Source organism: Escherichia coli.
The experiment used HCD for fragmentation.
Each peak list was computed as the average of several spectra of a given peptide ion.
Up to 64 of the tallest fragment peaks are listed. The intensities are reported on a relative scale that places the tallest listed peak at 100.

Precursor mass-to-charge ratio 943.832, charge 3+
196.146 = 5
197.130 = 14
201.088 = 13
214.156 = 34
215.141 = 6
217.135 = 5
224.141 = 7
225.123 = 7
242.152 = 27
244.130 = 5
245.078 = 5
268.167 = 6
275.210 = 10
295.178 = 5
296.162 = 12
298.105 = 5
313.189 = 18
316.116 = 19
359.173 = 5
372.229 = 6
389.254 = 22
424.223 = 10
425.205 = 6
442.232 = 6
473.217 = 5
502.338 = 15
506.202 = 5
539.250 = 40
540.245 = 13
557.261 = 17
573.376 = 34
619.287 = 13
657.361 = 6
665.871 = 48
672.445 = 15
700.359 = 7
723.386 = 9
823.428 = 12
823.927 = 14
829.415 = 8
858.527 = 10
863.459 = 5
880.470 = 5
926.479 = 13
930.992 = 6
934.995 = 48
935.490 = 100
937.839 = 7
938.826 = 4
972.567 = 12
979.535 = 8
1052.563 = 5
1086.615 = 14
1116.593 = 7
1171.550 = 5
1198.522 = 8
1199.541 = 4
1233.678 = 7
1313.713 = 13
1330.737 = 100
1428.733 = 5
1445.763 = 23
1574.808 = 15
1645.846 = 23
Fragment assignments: 372.229 [y4], 979.535 [y9], 1116.593 [y10 +H], 930.992 [y16(2+)], 225.123 [b2-H2O], 215.141 [a2], 937.839 [prec-H2O(3+)]
Peptide call: ELIDAGKELPQYIKDHPIYYAGPAK
Confidence: possible